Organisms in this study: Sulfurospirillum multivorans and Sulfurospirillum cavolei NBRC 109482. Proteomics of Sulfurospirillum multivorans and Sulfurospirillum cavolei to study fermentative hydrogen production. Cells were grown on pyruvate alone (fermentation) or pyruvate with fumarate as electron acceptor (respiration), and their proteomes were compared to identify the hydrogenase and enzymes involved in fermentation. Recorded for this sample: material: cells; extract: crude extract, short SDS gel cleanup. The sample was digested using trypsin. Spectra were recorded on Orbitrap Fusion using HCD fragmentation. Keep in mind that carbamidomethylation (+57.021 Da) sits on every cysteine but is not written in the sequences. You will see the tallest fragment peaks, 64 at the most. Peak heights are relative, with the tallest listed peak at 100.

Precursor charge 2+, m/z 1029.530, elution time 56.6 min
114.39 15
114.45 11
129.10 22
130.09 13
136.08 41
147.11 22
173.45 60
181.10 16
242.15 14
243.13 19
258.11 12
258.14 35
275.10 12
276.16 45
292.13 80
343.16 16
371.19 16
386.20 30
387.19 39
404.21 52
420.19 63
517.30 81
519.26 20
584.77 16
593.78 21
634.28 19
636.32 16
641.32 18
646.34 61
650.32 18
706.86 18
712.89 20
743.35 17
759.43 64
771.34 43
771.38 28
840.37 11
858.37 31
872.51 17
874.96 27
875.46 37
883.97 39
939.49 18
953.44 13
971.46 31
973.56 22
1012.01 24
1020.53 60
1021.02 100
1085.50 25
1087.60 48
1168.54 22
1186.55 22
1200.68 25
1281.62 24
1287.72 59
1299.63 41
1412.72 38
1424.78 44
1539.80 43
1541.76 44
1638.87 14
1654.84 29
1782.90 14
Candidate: YQQVDHSINTILELQEK (99%)
Elemental formula: C90H144N24O31; Explained intensity: 93%; Bond coverage: 15 of 16; From protein: FixH domain-containing protein (SMUL_2649, A0AA86E0L9); Organism: Sulfurospirillum multivorans
Labelled peaks: 147.11 y1; 276.16 y2; 404.21 y3; 517.30 y4; 646.34 y5; 759.43 y6; 872.51 y7; 973.56 y8; 1087.60 y9; 1200.68 y10; 1287.72 y11; 1424.78 y12; 712.89 y12^2+; 1539.80 y13; 1638.87 y14; 883.97 y15^2+; 292.13 b2; 420.19 b3; 519.26 b4; 634.28 b5; 771.34 b6; 858.37 b7; 971.46 b8; 1085.50 b9; 1186.55 b10; 593.78 b10^2+; 1299.63 b11; 650.32 b11^2+; 1412.72 b12; 706.86 b12^2+; 1541.76 b13; 771.38 b13^2+; 1654.84 b14; 1782.90 b15; 129.10 y1-18; 130.09 y1-17; 258.14 y2-18; 386.20 y3-18; 387.19 y3-17; 874.96 y15-18^2+; 875.46 y15-17^2+; 939.49 y16-17^2+; 275.10 b2-17; 840.37 b7-18; 953.44 b8-18; 1168.54 b10-18; 584.77 b10-18^2+; 1281.62 b11-18; 641.32 b11-18^2+; 743.35 a6; 1020.53 precursor-18^2+; 1021.02 precursor-17^2+; 242.15 int. LQ; 243.13 int. LE; 258.11 int. QE; 343.16 int. QVD; 371.19 int. ELQ; 136.08 immonium Y